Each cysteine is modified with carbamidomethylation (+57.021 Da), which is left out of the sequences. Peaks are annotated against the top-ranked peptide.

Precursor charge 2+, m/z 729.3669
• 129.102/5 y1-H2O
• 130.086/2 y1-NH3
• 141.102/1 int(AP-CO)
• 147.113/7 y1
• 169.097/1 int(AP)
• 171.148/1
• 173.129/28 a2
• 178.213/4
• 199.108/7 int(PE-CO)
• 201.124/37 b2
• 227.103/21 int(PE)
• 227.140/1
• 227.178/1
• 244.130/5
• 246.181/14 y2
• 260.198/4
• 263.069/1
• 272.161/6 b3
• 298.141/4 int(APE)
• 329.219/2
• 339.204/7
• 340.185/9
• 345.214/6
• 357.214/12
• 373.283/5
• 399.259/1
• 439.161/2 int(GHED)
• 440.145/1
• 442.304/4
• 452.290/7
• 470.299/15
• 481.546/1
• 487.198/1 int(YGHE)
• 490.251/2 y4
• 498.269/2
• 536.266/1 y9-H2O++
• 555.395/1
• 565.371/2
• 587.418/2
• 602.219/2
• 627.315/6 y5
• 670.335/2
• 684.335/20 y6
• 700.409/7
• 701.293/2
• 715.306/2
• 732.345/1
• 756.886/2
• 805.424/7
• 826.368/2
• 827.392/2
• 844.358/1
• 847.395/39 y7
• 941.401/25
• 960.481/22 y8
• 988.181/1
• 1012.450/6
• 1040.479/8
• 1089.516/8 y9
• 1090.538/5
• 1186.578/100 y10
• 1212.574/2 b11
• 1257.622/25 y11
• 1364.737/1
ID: SLAPEIYGHEDVK
Conf.: firm, 99%
Modified residues: none | Molecular formula: C65H100N16O22 | Theoretical neutral mass: 1456.7198 Da | Mass error: -0.4 ppm | Matched intensity: 68% | Neutral mass: 1456.719 Da | Order taken from the database: S1-L2, E10-D11

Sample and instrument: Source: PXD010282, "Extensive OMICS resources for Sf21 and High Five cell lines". Organisms in this study: Spodoptera frugiperda and Trichoplusia ni. Conditions of this sample: strain: High Five; material: cells; extract: tryptic peptides, high pH reversed-phase prefractionated; method: MaxQuant Andromeda peak list, HCD FTMS. For digestion, trypsin was used. These are deconvoluted peaks, so an ion of higher charge, the precursor included, can appear at its 1+ m/z.